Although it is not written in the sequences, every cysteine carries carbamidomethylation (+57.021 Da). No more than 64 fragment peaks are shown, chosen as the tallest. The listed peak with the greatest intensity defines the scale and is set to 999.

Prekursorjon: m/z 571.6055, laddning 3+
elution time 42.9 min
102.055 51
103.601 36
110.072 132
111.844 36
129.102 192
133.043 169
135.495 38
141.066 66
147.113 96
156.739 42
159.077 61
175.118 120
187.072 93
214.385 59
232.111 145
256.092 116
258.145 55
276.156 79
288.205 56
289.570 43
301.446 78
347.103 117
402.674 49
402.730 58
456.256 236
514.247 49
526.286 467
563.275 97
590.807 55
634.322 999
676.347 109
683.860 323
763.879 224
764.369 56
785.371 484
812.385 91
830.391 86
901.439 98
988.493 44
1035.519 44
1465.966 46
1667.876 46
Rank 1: ADCVSEPVNREPPSR 99%
Elemental formula: C69H113N23O26S | Precursor mass error: -0.1 ppm | Backbone bonds with an ion: 7 of 14 | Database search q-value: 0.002 | Cleavage: one end was not made by the enzyme
What each peak is: y1 (175.118), y4 (456.256), y9(2+) (526.286), y10(2+) (590.807), y11(2+) (634.322), y12(2+) (683.860), y13(2+) (763.879), b2 (187.072), b3 (347.103), y14-H2O(2+) (812.385), a2 (159.077), immonium E (102.055), immonium C(cam) (133.043)

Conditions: Sampled organism(s): Sus scrofa domesticus. Digestion enzyme: trypsin. Acquired on Q Exactive HF with HCD.